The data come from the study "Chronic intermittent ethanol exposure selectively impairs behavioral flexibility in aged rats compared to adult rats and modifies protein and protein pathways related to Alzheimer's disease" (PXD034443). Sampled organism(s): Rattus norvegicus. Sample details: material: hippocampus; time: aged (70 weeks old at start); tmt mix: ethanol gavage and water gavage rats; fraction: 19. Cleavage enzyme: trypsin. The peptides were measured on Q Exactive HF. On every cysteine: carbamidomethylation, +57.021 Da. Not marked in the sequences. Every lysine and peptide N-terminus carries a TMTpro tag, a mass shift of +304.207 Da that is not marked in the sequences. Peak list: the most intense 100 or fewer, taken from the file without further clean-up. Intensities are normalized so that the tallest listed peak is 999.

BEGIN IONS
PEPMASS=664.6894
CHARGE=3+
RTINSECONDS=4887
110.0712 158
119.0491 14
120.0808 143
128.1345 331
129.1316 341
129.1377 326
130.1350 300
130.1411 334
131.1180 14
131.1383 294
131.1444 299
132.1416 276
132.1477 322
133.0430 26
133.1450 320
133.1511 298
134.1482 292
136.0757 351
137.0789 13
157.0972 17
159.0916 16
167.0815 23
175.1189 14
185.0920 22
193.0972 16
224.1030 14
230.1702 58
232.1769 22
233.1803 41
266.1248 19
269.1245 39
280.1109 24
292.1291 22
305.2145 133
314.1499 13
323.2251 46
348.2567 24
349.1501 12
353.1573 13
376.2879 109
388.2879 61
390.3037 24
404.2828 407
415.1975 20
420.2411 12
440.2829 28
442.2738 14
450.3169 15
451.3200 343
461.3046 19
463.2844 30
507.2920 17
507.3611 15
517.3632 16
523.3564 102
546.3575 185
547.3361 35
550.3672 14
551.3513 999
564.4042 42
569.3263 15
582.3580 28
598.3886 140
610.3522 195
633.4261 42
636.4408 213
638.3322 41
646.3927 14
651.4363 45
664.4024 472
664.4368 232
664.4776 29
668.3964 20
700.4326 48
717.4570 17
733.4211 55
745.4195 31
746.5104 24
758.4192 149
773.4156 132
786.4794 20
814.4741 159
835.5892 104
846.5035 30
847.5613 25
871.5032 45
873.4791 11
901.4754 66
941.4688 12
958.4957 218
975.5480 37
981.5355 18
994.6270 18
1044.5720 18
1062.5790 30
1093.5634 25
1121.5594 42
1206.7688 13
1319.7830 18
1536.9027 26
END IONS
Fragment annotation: {"451.3200": "y1 +K", "598.3886": "y2 +F", "758.4192": "y3 +C", "871.5032": "y4 +L", "463.2844": "b2 +GT", "610.3522": "b3 +F", "773.4156": "b4 +Y", "901.4754": "b5 +Q", "958.4957": "b6 +G", "1121.5594": "b7 +Y", "941.4688": "b6-NH3", "582.3580": "a3", "745.4195": "a4", "873.4791": "a5", "1093.5634": "a7", "349.1501": "internal-YQG", "120.0808": "imm. F", "133.0430": "imm. C(cam)", "136.0757": "imm. Y", "305.2145": "whole tag", "128.1345": "reporter ion", "129.1316": "reporter ion", "129.1377": "reporter ion", "130.1350": "reporter ion", "130.1411": "reporter ion", "131.1383": "reporter ion", "131.1444": "reporter ion", "132.1416": "reporter ion", "132.1477": "reporter ion", "133.1450": "reporter ion", "133.1511": "reporter ion", "134.1482": "reporter ion", "137.0789": "imm. Y isotope"}
Sequences that fit:
- GTFYQGYLCFK [99%]
Monoisotopic mass: 1991.0472 Da
Explained intensity: 56%
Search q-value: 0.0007
Measured neutral mass: 1991.046 Da
Order taken from the database: G1-T2